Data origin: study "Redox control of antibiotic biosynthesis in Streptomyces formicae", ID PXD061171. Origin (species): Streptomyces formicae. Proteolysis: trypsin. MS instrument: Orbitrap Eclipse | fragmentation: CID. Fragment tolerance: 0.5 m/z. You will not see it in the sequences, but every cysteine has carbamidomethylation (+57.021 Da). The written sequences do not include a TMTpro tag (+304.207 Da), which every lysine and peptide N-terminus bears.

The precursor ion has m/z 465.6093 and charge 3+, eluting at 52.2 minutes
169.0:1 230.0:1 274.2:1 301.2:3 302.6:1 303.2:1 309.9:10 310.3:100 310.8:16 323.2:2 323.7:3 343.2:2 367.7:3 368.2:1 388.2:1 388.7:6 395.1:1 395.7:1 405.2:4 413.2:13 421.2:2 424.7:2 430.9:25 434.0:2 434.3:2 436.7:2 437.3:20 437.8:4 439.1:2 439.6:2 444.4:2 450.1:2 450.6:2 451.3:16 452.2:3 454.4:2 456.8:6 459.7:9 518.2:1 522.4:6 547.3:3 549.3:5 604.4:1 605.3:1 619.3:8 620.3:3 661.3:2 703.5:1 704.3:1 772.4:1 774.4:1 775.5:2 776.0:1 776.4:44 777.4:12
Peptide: ELGGDPAK
Probability correct: 99%
Mods: only the fixed ones; Chemical formula: C49[13C]14H105N11[15N]4O19; Theoretical neutral mass: 1393.8062 Da; Bonds covered: 5 of 7; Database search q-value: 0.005; Residues whose order the peaks leave open: E1-L2
Assignments: 310.3 (y3 2+); 367.7 (y4 2+); 388.7 (b5 2+); 424.7 (y6 2+); 437.3 (b6 2+); 451.3 (y1); 452.2 (y1 13C); 459.7 (precursor-H2O 3+); 522.4 (y2); 547.3 (b2); 619.3 (y3); 620.3 (y3 13C); 776.4 (b5); 777.4 (b5 13C)